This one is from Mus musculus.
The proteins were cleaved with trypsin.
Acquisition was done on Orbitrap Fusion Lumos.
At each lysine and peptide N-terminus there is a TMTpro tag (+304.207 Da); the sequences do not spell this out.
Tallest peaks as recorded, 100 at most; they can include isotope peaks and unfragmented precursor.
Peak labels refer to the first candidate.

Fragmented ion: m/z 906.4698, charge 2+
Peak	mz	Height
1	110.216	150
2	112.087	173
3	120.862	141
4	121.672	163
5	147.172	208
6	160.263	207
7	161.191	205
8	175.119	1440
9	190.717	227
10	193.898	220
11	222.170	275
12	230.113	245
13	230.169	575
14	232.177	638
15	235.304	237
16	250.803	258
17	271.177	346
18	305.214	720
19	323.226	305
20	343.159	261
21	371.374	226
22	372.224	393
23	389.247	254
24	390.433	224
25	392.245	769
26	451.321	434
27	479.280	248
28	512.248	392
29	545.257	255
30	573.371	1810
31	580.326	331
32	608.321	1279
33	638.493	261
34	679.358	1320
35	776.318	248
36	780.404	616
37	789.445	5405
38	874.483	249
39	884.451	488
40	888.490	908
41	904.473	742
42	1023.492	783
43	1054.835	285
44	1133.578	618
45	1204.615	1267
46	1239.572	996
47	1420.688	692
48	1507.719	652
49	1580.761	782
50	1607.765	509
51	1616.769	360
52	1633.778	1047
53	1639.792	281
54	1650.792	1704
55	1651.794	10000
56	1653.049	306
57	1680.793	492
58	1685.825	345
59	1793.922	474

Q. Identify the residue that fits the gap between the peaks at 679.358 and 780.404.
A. The match is threonine (T): gap 101.046, residue mass 101.048.

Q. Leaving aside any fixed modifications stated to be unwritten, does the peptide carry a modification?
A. Negative.

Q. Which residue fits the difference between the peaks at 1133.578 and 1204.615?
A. The peaks are 71.037 apart, matching alanine (A) with residue mass 71.037.

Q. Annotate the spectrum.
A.
789.445  y7
573.371  y5
175.119  y1
679.358  b4
608.321  b3
1204.615  y11
1239.572  b9
1023.492  b7
392.245  b1
904.473  y8
305.214  whole tag
1420.688  y13
1507.719  b12-17
1133.578  y10
780.404  b5
372.224  y3-17
271.177  y2-17
580.326  a3
389.247  y3
479.280  b2
230.113  int. TQ
112.087  immonium R-17

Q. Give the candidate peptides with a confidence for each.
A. SSEATQDSELATLR - confident

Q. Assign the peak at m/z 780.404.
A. The peak at m/z 780.404 is the ion b5, which here means the first 5 residues (SSEAT), charge 1+.

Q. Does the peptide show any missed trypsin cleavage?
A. No.